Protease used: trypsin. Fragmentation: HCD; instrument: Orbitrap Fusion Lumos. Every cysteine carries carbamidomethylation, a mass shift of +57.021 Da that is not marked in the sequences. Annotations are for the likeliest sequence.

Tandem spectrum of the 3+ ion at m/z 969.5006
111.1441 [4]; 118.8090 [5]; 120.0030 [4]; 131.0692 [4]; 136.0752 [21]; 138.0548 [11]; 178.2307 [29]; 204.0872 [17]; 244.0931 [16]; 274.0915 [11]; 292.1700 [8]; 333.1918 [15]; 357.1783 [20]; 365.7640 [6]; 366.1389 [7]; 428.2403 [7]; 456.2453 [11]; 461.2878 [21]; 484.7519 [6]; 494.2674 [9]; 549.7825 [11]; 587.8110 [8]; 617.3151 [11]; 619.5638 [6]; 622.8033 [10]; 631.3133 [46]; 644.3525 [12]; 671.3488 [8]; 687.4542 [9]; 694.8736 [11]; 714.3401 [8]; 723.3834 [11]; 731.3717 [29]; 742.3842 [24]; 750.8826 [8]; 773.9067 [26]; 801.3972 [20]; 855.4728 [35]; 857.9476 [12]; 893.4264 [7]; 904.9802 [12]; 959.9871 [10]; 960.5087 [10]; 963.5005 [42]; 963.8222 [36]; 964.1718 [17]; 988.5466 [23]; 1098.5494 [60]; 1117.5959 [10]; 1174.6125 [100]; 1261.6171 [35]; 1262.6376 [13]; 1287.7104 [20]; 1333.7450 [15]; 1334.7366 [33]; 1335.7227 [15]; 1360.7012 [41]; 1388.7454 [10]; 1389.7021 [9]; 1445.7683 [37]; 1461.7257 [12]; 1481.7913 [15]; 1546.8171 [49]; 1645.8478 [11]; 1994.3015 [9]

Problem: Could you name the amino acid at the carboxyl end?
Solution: Lysine, K.

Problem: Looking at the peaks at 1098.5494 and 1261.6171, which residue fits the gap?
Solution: A residue mass of 163.0633, that of tyrosine (Y), matches the observed gap of 163.0677.

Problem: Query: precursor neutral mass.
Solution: Result 2905.480 Da; calc: (m/z − 1.00728) × 3.

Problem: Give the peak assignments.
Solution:
136.0752	Imm-Y
244.0931	internal DQ
333.1918	y2
357.1783	internal IDQ
428.2403	b8++
461.2878	y3
549.7825	b10++
587.8110	y10++
622.8033	b11-NH3++
631.3133	b11++
644.3525	y11++
671.3488	b6
687.4542	y5
694.8736	y12++
723.3834	y13++
731.3717	b13++
742.3842	b7
750.8826	b14-H2O++
773.9067	y14++
801.3972	b15-H2O++
855.4728	b8
857.9476	b16-H2O++
904.9802	y16++
959.9871	b18++
960.5087	y17-NH3++
963.5005	prec-H2O+++
963.8222	prec-NH3+++
988.5466	y8
1098.5494	b10
1117.5959	y9
1174.6125	y10
1261.6171	b11
1287.7104	y11
1360.7012	b12
1388.7454	y12
1445.7683	y13
1461.7257	b13
1546.8171	y14

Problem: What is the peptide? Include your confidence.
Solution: RAEISNAIDQYVTGTIGEGEDLIKWK (99%)

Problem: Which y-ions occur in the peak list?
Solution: y2, y3, y5, y8, y9, y10, y11, y12, y13, y14 and y16.